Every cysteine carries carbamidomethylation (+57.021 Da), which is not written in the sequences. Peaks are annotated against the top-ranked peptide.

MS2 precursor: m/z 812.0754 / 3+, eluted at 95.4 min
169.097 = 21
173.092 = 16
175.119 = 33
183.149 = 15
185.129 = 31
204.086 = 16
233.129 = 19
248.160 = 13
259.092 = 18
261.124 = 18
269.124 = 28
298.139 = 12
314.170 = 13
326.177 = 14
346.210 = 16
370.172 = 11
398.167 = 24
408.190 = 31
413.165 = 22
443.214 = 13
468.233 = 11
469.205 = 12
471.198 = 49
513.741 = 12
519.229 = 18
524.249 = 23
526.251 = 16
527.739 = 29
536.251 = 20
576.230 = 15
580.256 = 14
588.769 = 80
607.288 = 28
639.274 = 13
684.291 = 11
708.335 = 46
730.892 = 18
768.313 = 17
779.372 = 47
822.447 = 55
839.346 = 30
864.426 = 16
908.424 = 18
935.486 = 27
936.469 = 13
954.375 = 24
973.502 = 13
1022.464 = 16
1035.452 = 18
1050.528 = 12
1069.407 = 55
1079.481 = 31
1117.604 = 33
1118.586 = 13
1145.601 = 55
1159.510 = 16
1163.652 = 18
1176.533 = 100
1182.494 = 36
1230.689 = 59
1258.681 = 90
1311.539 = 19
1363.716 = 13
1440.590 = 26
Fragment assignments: 248.160 is y2 +TK, 408.190 is y3 +C, 536.251 is y4 +Q, 607.288 is y5 +A, 708.335 is y6 +T, 779.372 is y7 +A, 908.424 is y8 +E, 1022.464 is y9 +N, 1079.481 is y10 +G, 1176.533 is y11 +P, 588.769 is y11 2+, 173.092 is b2 +AT, 864.426 is b8, 468.233 is b9 2+ +A, 1145.601 is b11 +PI, 1258.681 is b12 +L, 519.229 is y4-NH3, 1159.510 is y11-NH3, 580.256 is y11-NH3 2+, 1117.604 is a11, 1230.689 is a12, 269.124 is internal-PGN, 398.167 is internal-PGNE, 469.205 is internal-PGNEA
Putative peptide: ATYGLSDRAPILPGNEATAQCTK, probability 0.99
PTMs: only the fixed ones | Calculated monoisotopic mass: 2433.1958 Da | Precursor mass error: +3.5 ppm | Matched intensity: 49% | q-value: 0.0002 | Protein: Laminin-like protein lam-2 (lam-2, Q18823) | Position in protein: 186-208 | Taxon: Caenorhabditis elegans | Measured neutral mass: 2433.204 Da | Order not shown by the fragments: A1-T2, Y3-R8, P10-I11, T22-K23
Probable second peptide in the scan: AIEELDDAEDFSDR, 2+, precursor 812.86. Ions: 175.119 is y1, 185.129 is b2, 314.170 is b3, 443.214 is b4, 524.249 is y4, 639.274 is y5, 768.313 is y6, 954.375 is y8, 1069.407 is y9, 1182.494 is y10, 1311.539 is y11

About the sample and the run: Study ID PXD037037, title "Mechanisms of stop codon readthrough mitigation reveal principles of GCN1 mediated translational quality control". Species listed for the study: Caenorhabditis elegans and Homo sapiens. The proteins had been digested by trypsin. How were the spectra acquired? On Q Exactive HF, using HCD.